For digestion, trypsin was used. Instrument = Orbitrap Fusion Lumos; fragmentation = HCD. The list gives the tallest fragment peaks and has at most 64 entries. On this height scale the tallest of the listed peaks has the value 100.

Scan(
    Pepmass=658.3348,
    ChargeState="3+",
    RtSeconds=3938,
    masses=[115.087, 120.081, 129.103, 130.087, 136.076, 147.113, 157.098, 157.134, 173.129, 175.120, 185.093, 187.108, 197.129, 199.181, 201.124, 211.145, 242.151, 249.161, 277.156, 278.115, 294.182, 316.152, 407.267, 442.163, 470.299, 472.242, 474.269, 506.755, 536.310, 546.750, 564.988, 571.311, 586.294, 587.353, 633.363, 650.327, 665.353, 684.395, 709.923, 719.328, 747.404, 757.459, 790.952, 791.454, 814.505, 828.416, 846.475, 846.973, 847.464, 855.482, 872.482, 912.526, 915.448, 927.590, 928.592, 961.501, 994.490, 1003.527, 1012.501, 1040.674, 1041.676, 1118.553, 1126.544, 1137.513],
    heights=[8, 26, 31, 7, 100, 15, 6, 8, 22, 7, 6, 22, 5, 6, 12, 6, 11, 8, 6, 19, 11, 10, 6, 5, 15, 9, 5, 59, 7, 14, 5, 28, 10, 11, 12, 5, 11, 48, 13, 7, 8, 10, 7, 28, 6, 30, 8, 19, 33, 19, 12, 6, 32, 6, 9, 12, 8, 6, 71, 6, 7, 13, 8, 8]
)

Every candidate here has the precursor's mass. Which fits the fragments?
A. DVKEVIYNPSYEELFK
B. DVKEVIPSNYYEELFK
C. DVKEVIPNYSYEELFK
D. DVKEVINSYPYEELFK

The peptide is DVKEVIYNPSYEELFK (A). Matched b and y ions: 15 for A, 9 for B, 10 for C and 9 for D.

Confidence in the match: 99%
Peak identities: 120.081 (imm(F)) | 129.103 (y1-H2O) | 130.087 (y1-NH3) | 136.076 (imm(Y)) | 147.113 (y1) | 157.098 (int PS-CO) | 185.093 (int PS) | 187.108 (a2) | 277.156 (y2-NH3) | 278.115 (int YN) | 294.182 (y2) | 407.267 (y3) | 470.299 (int KEVI) | 472.242 (b4) | 506.755 (y8^2) | 536.310 (y4) | 571.311 (b5) | 665.353 (y5) | 684.395 (b6) | 719.328 (int PSYEEL) | 828.416 (y6) | 847.464 (b7) | 915.448 (y7) | 961.501 (b8) | 994.490 (y8-H2O) | 1012.501 (y8) | 1126.544 (y9)